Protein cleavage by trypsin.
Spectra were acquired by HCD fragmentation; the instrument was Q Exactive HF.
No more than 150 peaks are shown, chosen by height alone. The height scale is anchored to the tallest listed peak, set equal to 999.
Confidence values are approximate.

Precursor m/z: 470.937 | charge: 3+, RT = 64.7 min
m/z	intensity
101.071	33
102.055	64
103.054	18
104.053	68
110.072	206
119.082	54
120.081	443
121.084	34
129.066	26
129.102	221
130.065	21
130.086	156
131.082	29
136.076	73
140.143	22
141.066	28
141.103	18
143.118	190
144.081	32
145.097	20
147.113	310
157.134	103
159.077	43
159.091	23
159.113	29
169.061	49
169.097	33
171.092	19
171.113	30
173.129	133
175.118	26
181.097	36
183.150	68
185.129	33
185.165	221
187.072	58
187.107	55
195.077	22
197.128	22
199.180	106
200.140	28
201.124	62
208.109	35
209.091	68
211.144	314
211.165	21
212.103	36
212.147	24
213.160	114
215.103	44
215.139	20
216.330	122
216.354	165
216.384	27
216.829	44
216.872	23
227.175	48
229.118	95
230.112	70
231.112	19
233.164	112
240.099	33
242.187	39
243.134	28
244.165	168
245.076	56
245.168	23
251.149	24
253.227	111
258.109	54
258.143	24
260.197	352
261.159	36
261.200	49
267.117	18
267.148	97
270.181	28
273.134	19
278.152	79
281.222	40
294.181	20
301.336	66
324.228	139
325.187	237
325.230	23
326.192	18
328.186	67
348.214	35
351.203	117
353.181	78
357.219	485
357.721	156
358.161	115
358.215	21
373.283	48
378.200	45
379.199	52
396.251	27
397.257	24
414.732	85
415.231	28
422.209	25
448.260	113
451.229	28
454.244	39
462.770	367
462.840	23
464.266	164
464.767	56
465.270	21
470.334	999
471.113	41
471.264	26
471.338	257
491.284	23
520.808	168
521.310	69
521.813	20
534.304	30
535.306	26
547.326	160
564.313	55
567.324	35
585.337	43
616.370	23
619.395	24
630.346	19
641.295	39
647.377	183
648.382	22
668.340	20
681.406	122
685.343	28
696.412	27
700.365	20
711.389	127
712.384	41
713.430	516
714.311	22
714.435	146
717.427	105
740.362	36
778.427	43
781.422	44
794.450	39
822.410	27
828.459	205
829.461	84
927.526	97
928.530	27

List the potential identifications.
EGAIIVDPARELK
ID confidence: 99%

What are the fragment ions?
* 102.055 = a1
* 129.102 = y1-H2O
* 130.086 = y1-NH3
* 147.113 = y1
* 159.077 = a2
* 169.061 = b2-H2O
* 187.072 = b2
* 230.112 = a3
* 240.099 = b3-H2O
* 242.187 = y2-H2O
* 258.109 = b3
* 260.197 = y2
* 261.200 = y2 iso1
* 328.186 = IVD internal
* 348.214 = y6-H2O++
* 353.181 = b4-H2O
* 357.219 = y6++
* 357.721 = y6++ iso1
* 414.732 = y7++
* 415.231 = y7++ iso1
* 454.244 = PARE internal
* 464.266 = y8++
* 464.767 = y8++ iso1
* 465.270 = y8++ iso2
* 520.808 = y9++
* 521.310 = y9++ iso1
* 521.813 = y9++ iso2
* 567.324 = PAREL internal
* 713.430 = y6
* 714.435 = y6 iso1
* 828.459 = y7
* 829.461 = y7 iso1
* 927.526 = y8
* 928.530 = y8 iso1